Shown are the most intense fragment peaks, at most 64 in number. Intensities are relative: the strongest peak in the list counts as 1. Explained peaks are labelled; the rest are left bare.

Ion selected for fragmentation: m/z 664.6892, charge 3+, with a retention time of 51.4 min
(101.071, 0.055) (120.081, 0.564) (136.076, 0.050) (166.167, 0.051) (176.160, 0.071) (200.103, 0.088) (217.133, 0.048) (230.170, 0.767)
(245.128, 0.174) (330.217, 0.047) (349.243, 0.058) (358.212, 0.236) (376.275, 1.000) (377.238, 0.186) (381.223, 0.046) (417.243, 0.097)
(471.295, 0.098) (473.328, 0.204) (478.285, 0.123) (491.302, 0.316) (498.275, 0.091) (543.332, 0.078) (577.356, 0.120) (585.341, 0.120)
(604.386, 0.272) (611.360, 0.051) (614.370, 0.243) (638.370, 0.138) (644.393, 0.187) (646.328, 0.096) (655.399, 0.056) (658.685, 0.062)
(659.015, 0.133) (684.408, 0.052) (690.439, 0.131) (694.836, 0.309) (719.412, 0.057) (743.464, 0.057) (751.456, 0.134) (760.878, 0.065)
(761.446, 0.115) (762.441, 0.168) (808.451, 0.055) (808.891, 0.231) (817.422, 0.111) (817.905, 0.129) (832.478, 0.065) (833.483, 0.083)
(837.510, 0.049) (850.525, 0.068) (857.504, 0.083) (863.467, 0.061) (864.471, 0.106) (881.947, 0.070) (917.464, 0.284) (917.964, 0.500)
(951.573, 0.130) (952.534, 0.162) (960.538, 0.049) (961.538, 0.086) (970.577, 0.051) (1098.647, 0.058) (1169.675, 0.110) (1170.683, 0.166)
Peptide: none found

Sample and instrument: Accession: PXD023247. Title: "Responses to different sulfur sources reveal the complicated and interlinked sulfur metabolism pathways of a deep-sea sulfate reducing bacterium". The specimen is from Oceanidesulfovibrio marinus. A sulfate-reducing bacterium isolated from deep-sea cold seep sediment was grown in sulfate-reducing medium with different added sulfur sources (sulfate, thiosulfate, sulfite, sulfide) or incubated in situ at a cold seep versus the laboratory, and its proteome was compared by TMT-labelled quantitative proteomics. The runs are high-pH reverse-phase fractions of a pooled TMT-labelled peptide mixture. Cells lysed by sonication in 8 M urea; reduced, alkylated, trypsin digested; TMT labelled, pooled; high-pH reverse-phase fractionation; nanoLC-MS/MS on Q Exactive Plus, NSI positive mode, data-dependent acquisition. Sample conditions: run type: fraction series; strain: CS1; material: cells. Protease for the digest: trypsin. Run on Q Exactive Plus, fragmented with HCD.